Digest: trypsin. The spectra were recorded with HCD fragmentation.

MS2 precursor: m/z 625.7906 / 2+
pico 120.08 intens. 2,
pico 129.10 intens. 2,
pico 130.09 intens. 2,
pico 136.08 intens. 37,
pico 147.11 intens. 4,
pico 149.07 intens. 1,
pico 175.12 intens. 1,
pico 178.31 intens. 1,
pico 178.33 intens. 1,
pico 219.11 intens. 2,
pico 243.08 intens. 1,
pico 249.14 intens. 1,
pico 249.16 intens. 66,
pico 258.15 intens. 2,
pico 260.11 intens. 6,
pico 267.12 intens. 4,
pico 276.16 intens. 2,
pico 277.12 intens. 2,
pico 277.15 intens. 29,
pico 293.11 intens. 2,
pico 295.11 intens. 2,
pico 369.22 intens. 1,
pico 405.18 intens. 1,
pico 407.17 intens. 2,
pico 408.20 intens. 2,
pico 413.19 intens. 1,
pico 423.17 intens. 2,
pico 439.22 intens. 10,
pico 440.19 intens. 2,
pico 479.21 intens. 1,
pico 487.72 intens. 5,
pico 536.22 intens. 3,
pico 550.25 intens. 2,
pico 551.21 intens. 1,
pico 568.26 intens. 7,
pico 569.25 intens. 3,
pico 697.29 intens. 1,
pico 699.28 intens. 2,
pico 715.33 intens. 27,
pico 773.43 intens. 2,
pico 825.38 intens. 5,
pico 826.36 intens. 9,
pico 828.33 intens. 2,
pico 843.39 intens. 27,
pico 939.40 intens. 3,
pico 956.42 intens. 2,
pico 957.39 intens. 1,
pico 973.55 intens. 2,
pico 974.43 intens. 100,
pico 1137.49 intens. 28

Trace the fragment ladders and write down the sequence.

The precursor is at m/z 625.7906, its charge is 2+, and its neutral mass is 1249.567 Da.

y series, read from the C-terminus, starting from water plus a proton (19.018):
y1 147.11: +128.09 = K
y2 276.16: +129.05 = E
y3 439.22: +163.06 = Y
y4 568.26: +129.04 = E
y5 715.33: +147.07 = F
y6 843.39: +128.06 = Q
y7 974.43: +131.04 = M
y8 1137.49: +163.06 = Y
Remainder from the last y ion to MH+: 113.08 = L/I

b-ion ladder, read starting at the N-terminus, from a single proton (1.007):
b2 277.15: +276.14 = a mass that would fit L/I + Y
b3 408.20: +131.05 = M

Peptide match LYMQFEYEK; calc. mass 1249.569 Da. The ladders do not distinguish L from I.

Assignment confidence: high
What each peak is:
147.11	y(1)
276.16	y(2)
439.22	y(3)
568.26	y(4)
715.33	y(5)
843.39	y(6)
974.43	y(7)
487.72	y(7)++
1137.49	y(8)
569.25	y(8)++
277.15	b(2)
408.20	b(3)
129.10	y(1)-H2O
130.09	y(1)-NH3
258.15	y(2)-H2O
550.25	y(4)-H2O
825.38	y(6)-H2O
826.36	y(6)-NH3
413.19	y(6)-H2O++
956.42	y(7)-H2O
479.21	y(7)-NH3++
249.16	a(2)
260.11	int(MQ)
267.12	int(YM-CO)
277.12	int(FE)
293.11	int(EY)
295.11	int(YM)
405.18	int(QFE)
407.17	int(MQF)
423.17	int(YMQ)
440.19	int(FEY)
120.08	immonium F
136.08	immonium Y